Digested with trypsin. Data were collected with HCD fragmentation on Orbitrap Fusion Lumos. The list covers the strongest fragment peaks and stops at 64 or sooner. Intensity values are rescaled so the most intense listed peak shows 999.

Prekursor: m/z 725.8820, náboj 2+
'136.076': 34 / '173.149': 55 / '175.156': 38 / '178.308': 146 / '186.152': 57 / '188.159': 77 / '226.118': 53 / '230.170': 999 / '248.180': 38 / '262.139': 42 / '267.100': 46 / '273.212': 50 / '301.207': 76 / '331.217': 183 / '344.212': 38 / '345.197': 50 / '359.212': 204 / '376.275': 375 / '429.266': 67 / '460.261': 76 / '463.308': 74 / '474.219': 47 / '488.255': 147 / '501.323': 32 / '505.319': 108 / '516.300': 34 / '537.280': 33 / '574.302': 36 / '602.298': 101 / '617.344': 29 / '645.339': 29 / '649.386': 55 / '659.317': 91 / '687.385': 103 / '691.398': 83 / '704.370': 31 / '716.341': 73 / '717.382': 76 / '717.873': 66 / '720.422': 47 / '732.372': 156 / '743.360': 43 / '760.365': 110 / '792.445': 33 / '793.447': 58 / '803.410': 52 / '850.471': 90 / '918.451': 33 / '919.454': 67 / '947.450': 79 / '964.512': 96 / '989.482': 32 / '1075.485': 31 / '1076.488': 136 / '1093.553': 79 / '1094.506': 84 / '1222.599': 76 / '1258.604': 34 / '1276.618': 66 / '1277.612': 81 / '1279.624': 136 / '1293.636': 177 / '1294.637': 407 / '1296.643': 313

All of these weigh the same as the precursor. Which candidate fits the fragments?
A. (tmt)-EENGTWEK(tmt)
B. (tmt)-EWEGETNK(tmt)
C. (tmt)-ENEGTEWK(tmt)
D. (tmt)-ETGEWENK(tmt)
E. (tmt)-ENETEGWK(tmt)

Option A.

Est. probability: 99%
Matched peaks: 230.170 = tag ion, 331.217 = a1, 359.212 = b1, 376.275 = y1, 460.261 = a2, 488.255 = b2, 505.319 = y2, 574.302 = a3, 602.298 = b3, 659.317 = b4, 691.398 = y3, 732.372 = a5, 760.365 = b5, 792.445 = y4, 1075.485 = b7